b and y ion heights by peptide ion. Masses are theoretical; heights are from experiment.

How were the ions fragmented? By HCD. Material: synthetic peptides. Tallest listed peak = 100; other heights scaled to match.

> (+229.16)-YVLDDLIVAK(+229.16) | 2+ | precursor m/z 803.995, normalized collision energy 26
- 376.276 <50> = y1
- 393.234 <50> = b1
- 447.313 <70> = y2
- 492.302 <58> = b2
- 546.381 <66> = y3
- 605.386 <35> = b3
- 659.465 <31> = y4
- 720.413 <87> = b4
- 772.549 <90> = y5
- 835.440 <100> = b5
- 887.576 <80> = y6
- 948.524 <39> = b6
- 1002.603 <38> = y7
- 1061.608 <49> = b7
- 1115.687 <46> = y8
- 1160.676 <39> = b8
- 1214.756 <31> = y9
- 1231.714 <26> = b9

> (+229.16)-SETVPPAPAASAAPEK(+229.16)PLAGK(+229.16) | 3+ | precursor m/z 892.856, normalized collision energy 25
- 446.245 <6> = b2
- 536.368 <9> = y6^2
- 547.292 <9> = b3
- 646.361 <68> = b4
- 649.416 <32> = y8^2
- 684.934 <9> = y9^2
- 714.471 <15> = y5
- 763.969 <3> = y11^2
- 911.504 <12> = b7
- 967.577 <6> = y16^2
- 982.049 <15> = b16^2
- 1016.104 <100> = y17^2
- 1065.638 <3> = y18^2
- 1297.824 <15> = y8
- 1379.737 <6> = b13

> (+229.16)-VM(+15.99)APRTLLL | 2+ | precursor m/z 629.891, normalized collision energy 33
- 245.186 <33> = y2
- 329.239 <100> = b1
- 400.736 <33> = b5^2
- 507.802 <33> = b7^2
- 564.344 <100> = b8^2

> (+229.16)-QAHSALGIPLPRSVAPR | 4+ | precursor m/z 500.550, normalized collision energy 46
- 175.119 <29> = y1
- 272.172 <9> = y2
- 283.666 <60> = b3^2
- 327.182 <57> = b4^2
- 343.209 <4> = y3
- 358.229 <100> = b1
- 362.701 <22> = b5^2
- 391.735 <13> = y7^2
- 429.266 <100> = b2
- 442.277 <5> = y4
- 447.753 <9> = b7^2
- 496.804 <40> = y9^2
- 529.309 <19> = y5
- 566.325 <11> = b3
- 581.856 <24> = y11^2
- 638.398 <12> = y12^2
- 653.357 <5> = b4
- 673.917 <5> = y13^2
- 717.433 <7> = y14^2
- 894.500 <4> = b7
- 992.600 <4> = y9